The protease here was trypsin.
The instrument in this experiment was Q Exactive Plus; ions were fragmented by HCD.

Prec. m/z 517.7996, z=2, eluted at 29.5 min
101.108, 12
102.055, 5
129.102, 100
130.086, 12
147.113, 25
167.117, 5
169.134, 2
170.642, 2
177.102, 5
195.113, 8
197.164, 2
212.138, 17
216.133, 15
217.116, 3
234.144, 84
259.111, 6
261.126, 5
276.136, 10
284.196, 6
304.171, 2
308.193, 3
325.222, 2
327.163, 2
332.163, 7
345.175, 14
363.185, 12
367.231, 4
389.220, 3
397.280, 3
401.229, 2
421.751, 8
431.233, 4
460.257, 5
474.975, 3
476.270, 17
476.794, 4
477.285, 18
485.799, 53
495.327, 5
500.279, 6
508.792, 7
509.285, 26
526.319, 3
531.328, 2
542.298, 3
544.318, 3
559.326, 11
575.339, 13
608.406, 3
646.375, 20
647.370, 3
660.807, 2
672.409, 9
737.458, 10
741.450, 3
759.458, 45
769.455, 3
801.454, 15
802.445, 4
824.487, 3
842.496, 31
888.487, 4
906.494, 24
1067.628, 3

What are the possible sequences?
{"KM[Oxidation]LAVLESK": 0.99}

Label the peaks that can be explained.
a1 at 101.108 | imm. E at 102.055 | y1-H2O at 129.102 | y1-NH3 at 130.086 | y1 at 147.113 | b2-CH4SO at 212.138 | y2-H2O at 216.133 | y2-NH3 at 217.116 | y2 at 234.144 | b2-NH3 at 259.111 | internal M[Oxidation]L at 261.126 | b2 at 276.136 | internal LAV at 284.196 | b3-CH4SO at 325.222 | internal M[Oxidation]LA at 332.163 | y3-H2O at 345.175 | y3 at 363.185 | b3 at 389.220 | internal LAVL at 397.280 | b7++ at 401.229 | internal M[Oxidation]LAV at 431.233 | b4 at 460.257 | y4 at 476.270 | p-CH4SO++ at 485.799 | b5-CH4SO at 495.327 | p-H2O++ at 508.792 | p-NH3++ at 509.285 | a5 at 531.328 | b5-NH3 at 542.298 | b5 at 559.326 | y5 at 575.339 | y6 at 646.375 | b6 at 672.409 | b7-CH4SO at 737.458 | y7-H2O at 741.450 | y7 at 759.458 | b7 at 801.454 | b8-CH4SO at 824.487 | y8-CH4SO at 842.496 | b8 at 888.487 | y8 at 906.494

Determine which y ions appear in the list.
y1, y2, y3, y4, y5, y6, y7 and y8.

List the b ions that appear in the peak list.
b2, b3, b4, b5, b6, b7 and b8.

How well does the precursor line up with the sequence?
Referenced to the computed m/z of 517.7994, the error is +0.5 ppm.